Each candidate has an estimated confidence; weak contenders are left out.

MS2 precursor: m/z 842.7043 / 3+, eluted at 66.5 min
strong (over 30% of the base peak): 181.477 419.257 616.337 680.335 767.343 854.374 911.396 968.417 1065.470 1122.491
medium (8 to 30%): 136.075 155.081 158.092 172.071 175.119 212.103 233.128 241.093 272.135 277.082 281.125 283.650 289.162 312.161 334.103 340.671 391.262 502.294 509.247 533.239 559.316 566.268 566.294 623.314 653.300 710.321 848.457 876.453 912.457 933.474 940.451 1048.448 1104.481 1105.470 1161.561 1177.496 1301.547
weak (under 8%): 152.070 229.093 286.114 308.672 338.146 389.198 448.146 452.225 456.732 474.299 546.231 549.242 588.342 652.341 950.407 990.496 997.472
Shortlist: unassigned

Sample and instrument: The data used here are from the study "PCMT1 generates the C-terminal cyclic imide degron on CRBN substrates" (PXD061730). Species listed for the study: Homo sapiens and Mus musculus. enzyme=trypsin. Spectra were recorded on Orbitrap Eclipse using HCD fragmentation.